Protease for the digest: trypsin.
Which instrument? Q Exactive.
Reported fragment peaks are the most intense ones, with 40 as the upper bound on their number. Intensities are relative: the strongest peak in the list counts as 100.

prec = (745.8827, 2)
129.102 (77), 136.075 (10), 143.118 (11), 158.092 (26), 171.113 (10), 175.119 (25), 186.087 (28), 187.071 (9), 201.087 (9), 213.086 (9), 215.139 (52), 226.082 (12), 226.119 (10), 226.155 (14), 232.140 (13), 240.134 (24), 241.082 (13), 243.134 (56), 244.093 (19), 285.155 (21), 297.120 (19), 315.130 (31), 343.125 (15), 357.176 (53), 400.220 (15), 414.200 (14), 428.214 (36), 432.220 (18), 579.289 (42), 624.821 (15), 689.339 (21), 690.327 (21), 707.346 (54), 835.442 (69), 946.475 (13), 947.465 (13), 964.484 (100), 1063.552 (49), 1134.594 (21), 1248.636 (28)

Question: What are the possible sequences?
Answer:
1. IENAVEKQFEAGR, near certain, 99%

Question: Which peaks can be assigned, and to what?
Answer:
int. AV-CO: 143.118
y1-NH3: 158.092
int. AV: 171.113
y1: 175.119
int. NA: 186.087
int. EA: 201.087
a2: 215.139
int. EN-H2O: 226.082
y2: 232.140
b2: 243.134
int. EN: 244.093
int. NAV: 285.155
int. ENA-H2O: 297.120
int. ENA: 315.130
b3: 357.176
a4: 400.220
int. ENAV: 414.200
b4: 428.214
y4: 432.220
y5: 579.289
y11++: 624.821
y12++: 689.339
y6-NH3: 690.327
y6: 707.346
y7: 835.442
y8-H2O: 946.475
y8-NH3: 947.465
y8: 964.484
y9: 1063.552
y10: 1134.594
y11: 1248.636

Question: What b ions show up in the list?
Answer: b2, b3 and b4.

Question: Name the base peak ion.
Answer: m/z 964.484: y8, the last 8 residues (EKQFEAGR), charge 1+.

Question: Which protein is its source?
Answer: 40S ribosomal protein S8 (AA0117_g7983, A0A177E1U9, Alternaria alternata), residues 156 to 168.

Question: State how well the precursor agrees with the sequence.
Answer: Taking 745.8835 as the calculated m/z, the error equals -1.1 ppm.